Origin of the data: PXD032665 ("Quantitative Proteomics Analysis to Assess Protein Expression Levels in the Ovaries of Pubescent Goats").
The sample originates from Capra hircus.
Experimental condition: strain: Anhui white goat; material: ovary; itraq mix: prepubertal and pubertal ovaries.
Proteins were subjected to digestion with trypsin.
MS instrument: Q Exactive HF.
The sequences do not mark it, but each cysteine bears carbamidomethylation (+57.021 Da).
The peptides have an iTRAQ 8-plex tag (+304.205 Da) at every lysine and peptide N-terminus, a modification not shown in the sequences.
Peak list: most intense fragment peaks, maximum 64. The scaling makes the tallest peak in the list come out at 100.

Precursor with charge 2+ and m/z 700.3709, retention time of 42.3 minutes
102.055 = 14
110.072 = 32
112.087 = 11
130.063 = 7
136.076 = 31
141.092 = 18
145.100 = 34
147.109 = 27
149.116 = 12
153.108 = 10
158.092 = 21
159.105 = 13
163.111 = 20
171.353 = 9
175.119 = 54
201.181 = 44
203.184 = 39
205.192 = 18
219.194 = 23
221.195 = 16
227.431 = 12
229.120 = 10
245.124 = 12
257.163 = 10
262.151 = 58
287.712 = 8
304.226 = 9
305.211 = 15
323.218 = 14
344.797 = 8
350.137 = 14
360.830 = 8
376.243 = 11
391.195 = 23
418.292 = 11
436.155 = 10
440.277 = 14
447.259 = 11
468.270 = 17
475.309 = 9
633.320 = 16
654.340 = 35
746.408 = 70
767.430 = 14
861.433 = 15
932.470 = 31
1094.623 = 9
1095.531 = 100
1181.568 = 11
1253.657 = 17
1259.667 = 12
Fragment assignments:
mz,ion
175.119,y1
262.151,y2
391.195,y3
633.320,y5
746.408,y6
861.433,y7
932.470,y8
468.270,b1
654.340,b3
767.430,b4
158.092,y1-NH3
245.124,y2-NH3
440.277,a1
102.055,immonium E
112.087,immonium R-NH3
136.076,immonium Y
305.211,whole tag
Best candidate: YADLLEESR [almost certain, 99%]
Modified residues: only the fixed ones
Molecular formula: C54[13C]7H98N15[15N]O21
Mass error: -1.8 ppm
Intensity explained: 42%
Taxon: Capra hircus
Neutral mass: 1398.727 Da
Stretches of unproven order: L5-E6